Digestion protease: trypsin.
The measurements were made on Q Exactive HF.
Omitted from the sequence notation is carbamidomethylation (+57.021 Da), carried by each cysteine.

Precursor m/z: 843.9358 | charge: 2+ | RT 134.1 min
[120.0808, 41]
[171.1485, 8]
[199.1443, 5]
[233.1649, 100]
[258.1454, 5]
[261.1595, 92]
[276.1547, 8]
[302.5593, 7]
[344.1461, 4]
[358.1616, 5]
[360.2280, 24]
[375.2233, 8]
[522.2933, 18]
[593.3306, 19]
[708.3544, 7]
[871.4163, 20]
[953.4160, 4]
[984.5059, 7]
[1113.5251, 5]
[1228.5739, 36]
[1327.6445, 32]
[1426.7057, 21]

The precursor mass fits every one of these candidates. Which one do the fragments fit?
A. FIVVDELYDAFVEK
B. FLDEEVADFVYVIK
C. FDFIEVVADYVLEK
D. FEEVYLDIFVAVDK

Select A (FIVVDELYDAFVEK). How many b and y ions does each candidate match? 12 for A, 2 for B, 1 for C and 0 for D.

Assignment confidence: very strong, 99%
Fragment matches: 276.1547 = y2, 375.2233 = y3, 522.2933 = y4, 593.3306 = y5, 708.3544 = y6, 871.4163 = y7, 984.5059 = y8, 1228.5739 = y10, 1327.6445 = y11, 1426.7057 = y12, 261.1595 = b2, 360.2280 = b3, 258.1454 = y2-H2O, 233.1649 = a2, 171.1485 = VV-CO internal, 199.1443 = VV internal, 344.1461 = VDE internal, 358.1616 = DEL internal, 120.0808 = F immonium